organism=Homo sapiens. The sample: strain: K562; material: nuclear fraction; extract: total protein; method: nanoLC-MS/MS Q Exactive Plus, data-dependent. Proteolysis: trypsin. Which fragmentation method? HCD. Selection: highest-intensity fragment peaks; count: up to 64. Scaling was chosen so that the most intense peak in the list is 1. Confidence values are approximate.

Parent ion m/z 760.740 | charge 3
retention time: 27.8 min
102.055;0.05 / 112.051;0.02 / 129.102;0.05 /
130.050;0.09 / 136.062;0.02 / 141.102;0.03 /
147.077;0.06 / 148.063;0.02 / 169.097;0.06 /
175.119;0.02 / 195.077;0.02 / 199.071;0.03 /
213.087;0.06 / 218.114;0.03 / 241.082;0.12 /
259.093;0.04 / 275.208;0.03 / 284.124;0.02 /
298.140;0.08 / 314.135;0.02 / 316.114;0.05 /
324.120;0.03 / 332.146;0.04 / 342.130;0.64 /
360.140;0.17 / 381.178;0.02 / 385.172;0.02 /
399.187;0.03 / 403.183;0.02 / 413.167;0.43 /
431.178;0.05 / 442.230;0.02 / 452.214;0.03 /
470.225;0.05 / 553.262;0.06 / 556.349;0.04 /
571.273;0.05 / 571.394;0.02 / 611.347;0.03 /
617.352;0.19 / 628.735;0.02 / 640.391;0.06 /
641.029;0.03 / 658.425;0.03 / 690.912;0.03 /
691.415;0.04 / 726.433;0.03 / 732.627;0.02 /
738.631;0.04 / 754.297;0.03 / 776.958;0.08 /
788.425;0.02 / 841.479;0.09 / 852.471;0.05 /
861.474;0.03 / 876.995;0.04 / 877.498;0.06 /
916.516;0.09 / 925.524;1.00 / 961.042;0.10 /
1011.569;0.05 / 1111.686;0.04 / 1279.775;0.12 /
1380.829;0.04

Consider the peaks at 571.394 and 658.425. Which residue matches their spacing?
The spacing comes out at 87.031. That corresponds to serine (S), residue mass 87.032.

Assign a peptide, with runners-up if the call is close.
(+42.01)-SETAPAETATPAPVEKSPAKKK
Conf.: firm, 99%

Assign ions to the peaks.
275.208 y2; 571.394 y5; 658.425 y6; 1111.686 y10; 556.349 y10++; 1279.775 y12; 640.391 y12++; 1380.829 y13; 690.912 y13++; 726.433 y14++; 776.958 y15++; 841.479 y16++; 876.995 y17++; 925.524 y18++; 961.042 y19++; 641.029 y19+++; 1011.569 y20++; 130.050 b1; 259.093 b2; 360.140 b3; 431.178 b4; 129.102 y1-H2O; 916.516 y18-H2O++; 241.082 b2-H2O; 342.130 b3-H2O; 413.167 b4-H2O; 102.055 a1; 332.146 a3; 403.183 a4; 141.102 int. AP-CO; 169.097 int. AP; 298.140 int. PAE; 399.187 int. ETAP; 442.230 int. EKSP; 470.225 int. PAETA; 571.273 int. PAETAT; 691.415 y13++ iso1; 877.498 y17++ iso1